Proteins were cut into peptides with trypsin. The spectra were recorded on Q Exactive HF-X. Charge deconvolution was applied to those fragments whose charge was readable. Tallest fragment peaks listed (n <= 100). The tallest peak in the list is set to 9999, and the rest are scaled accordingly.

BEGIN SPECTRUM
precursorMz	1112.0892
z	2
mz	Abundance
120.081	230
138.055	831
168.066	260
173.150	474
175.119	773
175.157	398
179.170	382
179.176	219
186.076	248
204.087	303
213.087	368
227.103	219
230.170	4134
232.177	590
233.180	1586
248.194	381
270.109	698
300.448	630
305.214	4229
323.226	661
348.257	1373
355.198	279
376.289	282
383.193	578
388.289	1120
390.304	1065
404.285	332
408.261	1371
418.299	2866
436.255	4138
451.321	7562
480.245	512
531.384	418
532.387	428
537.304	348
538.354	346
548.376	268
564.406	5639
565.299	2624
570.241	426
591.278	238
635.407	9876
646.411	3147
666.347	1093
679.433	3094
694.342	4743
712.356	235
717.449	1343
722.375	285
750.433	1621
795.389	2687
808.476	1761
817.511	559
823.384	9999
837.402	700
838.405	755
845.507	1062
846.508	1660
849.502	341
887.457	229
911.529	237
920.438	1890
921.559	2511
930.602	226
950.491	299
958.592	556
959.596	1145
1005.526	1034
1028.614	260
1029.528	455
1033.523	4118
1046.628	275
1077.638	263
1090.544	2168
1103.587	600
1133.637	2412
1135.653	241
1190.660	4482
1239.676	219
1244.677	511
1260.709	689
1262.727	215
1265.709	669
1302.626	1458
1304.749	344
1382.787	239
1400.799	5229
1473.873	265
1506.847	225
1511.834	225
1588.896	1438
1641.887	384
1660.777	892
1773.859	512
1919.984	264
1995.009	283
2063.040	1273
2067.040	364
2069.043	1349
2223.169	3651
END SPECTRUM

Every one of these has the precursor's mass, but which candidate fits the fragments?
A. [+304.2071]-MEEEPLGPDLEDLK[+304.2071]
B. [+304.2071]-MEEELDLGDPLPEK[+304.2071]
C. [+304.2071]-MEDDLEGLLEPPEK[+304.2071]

Select A ([+304.2071]-MEEEPLGPDLEDLK[+304.2071]). The matched b and y ions number 16 for A, 6 for B and 3 for C.

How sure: firm
Ions assigned: 213.087 internal PD, 227.103 internal EP, 270.109 internal GPD, 305.214 tag ion, 383.193 internal LGPD, 408.261 a1, 436.255 b1, 451.321 y1, 480.245 internal PLGPD, 537.304 a2, 564.406 y2, 565.299 b2, 570.241 internal PDLED, 666.347 a3, 679.433 y3, 694.342 b3, 795.389 a4, 808.476 y4, 823.384 b4, 920.438 b5, 921.559 y5, 1005.526 a6, 1033.523 b6, 1090.544 b7, 1103.587 prec-NH3^2+, 1133.637 y7, 1190.660 y8, 1302.626 b9, 1382.787 y10-H2O, 1400.799 y10, 1511.834 y11-H2O, 2223.169 prec